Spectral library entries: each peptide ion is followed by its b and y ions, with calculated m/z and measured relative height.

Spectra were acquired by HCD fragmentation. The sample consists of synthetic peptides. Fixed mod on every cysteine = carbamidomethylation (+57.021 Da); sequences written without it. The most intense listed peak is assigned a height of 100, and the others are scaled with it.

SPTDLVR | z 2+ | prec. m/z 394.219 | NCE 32
175.119	25	y(1)
185.092	20	b(2)
274.187	10	y(2)
286.140	2	b(3)
350.703	39	y(6)++
387.271	47	y(3)
401.167	2	b(4)
502.298	52	y(4)
603.346	100	y(5)
613.319	15	b(6)
700.399	9	y(6)

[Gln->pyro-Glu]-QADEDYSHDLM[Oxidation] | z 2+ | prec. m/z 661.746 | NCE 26
166.053	100	y(1)
183.076	9	b(2)
279.137	12	y(2)
298.103	33	b(3)
394.164	5	y(3)
427.146	13	b(4)
513.198	4	y(8)++
522.681	2	b(9)++
531.223	18	y(4)
542.173	30	b(5)
570.711	5	y(9)++
606.230	1	y(10)++
618.255	58	y(5)
705.236	3	b(6)
781.319	48	y(6)
792.268	2	b(7)
896.345	54	y(7)
929.327	3	b(8)
1025.388	5	y(8)
1044.354	47	b(9)
1140.415	5	y(9)
1157.438	57	b(10)

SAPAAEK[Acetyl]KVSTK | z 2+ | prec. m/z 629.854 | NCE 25
147.113	1	y(1)
159.076	2	b(2)
248.160	1	y(2)
256.129	1	b(3)
327.166	1	b(4)
335.193	3	y(3)
398.203	1	b(5)
434.261	2	y(4)
550.819	100	y(10)++
562.356	1	y(5)
586.338	2	y(11)++
732.461	2	y(6)
861.504	3	y(7)
924.515	2	b(9)
932.541	4	y(8)
1003.578	2	y(9)
1100.631	4	y(10)